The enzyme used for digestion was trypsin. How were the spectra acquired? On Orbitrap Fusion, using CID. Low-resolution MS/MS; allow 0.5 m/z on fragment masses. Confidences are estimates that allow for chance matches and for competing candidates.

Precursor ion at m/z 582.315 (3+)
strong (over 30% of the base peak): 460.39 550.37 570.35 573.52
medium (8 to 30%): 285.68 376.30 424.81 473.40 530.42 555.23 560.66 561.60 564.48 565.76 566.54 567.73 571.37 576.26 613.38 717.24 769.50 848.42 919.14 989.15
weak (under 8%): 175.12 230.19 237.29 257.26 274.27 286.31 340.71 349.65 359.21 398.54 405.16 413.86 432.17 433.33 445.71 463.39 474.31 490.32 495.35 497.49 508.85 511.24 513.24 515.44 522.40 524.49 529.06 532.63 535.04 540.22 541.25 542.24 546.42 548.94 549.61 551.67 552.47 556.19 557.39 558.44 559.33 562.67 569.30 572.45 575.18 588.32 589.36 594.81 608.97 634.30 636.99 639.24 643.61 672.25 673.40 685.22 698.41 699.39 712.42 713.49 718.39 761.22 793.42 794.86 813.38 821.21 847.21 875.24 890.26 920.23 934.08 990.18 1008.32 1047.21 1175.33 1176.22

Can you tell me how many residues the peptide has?
Residues: 11.

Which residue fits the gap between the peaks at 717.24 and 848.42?
The interval measures 131.18 and matches methionine (M), residue mass 131.04.

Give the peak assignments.
mz,ion
376.30,y(1) +K(+229.16)
473.40,y(2) +P
570.35,y(3) +P
285.68,y(3)++
698.41,y(4) +Q
717.24,b(4)
848.42,b(5) +M
424.81,b(5)++
460.39,b(6)++ or b(2)
474.31,y(2) iso1
571.37,y(3) iso1
718.39,b(4) iso1

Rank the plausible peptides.
(+229.16)-TEEQMAQQPPK(+229.16)
Match probability: 0.99

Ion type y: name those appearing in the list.
y1, y2, y3 and y4.

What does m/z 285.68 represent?
The m/z 285.68 peak is y(3)++, meaning the last 3 residues (PPK), charge 2+.

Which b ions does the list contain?
b4 and b5.